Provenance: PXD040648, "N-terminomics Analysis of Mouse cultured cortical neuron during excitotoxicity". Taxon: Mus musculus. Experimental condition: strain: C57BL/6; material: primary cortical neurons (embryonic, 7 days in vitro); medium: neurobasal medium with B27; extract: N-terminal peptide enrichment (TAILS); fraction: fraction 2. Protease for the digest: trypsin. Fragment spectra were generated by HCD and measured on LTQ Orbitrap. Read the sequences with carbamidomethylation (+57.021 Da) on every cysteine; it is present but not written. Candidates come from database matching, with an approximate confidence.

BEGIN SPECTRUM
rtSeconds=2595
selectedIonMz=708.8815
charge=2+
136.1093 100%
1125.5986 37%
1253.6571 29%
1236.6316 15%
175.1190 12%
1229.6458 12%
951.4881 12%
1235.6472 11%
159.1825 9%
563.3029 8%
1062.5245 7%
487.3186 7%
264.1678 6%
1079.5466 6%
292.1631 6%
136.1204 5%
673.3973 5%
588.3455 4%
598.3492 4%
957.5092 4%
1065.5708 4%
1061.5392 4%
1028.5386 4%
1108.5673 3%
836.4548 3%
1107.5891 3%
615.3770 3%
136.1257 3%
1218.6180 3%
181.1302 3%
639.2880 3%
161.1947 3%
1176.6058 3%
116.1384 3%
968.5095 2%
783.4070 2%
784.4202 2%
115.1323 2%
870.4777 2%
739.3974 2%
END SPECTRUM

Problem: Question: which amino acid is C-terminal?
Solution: Arginine, R.

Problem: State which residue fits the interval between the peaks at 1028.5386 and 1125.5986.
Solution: For a gap of 97.0600, the match is proline (P), with residue mass 97.0528.

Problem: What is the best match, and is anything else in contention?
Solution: [+32.0564]-MQPASAK[+32.0564]WYDR
Confidence in the match: high

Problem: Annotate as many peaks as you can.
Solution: 136.1093 a1 | 1125.5986 y9 | 1253.6571 y10 | 1236.6316 y10-NH3 | 175.1190 y1 | 1235.6472 y10-H2O | 563.3029 y9^2 | 487.3186 internal-PASAK[+32.0564] | 264.1678 a2 | 292.1631 b2 | 673.3973 internal-PASAK[+32.0564]W | 957.5092 y7 | 1028.5386 y8 | 1108.5673 y9-NH3 | 1107.5891 y9-H2O | 639.2880 y4 | 870.4777 y6